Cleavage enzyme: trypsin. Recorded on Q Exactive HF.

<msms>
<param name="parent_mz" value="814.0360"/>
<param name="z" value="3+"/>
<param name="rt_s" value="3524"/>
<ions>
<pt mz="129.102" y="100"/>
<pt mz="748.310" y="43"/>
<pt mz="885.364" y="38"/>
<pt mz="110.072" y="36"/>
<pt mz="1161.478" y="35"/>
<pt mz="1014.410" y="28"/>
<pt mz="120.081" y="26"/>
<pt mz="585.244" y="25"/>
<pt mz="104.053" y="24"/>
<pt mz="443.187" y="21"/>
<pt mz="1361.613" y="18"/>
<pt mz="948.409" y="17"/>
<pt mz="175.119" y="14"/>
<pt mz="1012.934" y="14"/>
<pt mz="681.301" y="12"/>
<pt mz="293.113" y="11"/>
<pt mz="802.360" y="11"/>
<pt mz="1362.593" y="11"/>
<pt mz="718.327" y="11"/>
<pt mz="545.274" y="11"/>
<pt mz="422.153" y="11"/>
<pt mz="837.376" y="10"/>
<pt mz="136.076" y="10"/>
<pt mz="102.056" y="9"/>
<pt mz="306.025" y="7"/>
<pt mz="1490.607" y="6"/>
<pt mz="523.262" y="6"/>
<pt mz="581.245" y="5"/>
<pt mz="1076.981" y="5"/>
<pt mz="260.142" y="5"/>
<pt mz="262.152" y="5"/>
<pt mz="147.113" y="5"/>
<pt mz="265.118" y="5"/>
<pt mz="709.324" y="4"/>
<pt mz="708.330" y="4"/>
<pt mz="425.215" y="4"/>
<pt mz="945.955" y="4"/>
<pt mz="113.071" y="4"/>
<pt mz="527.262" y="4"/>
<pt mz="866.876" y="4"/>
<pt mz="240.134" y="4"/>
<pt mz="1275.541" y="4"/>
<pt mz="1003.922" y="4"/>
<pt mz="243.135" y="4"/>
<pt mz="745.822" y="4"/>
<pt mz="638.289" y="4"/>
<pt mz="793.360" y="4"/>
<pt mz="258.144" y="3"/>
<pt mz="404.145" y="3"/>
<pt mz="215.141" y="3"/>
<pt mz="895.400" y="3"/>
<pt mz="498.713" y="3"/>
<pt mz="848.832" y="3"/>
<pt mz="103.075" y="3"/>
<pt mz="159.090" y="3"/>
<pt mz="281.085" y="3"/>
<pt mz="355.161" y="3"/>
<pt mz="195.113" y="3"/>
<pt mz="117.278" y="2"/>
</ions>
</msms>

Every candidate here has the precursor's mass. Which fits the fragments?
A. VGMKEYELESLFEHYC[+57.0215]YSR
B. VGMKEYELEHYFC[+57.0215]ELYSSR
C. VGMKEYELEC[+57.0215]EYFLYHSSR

Select A (VGMKEYELESLFEHYC[+57.0215]YSR). Compare the matched b and y ions: 21 for A, 13 for B and 13 for C.

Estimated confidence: confident
Labelled peaks: 175.119 y1, 262.152 y2, 425.215 y3, 585.244 y4, 748.310 y5, 885.364 y6, 443.187 y6^2+, 1014.410 y7, 1161.478 y8, 581.245 y8^2+, 1361.613 y10, 681.301 y10^2+, 745.822 y11^2+, 802.360 y12^2+, 866.876 y13^2+, 948.409 y14^2+, 1012.934 y15^2+, 1076.981 y16^2+, 718.327 y16^3+, 545.274 b5, 708.330 b6, 837.376 b7, 498.713 y7-18^2+, 793.360 y12-18^2+, 1003.922 y15-18^2+, 527.262 b5-18, 129.102 a2, 260.142 a3, 240.134 int KE-18, 243.135 int EL, 258.144 int KE, 265.118 int EY-28, 293.113 int EY, 404.145 int EYE-18, 422.153 int EYE, 102.056 imm E, 104.053 imm M, 110.072 imm H, 120.081 imm F, 136.076 imm Y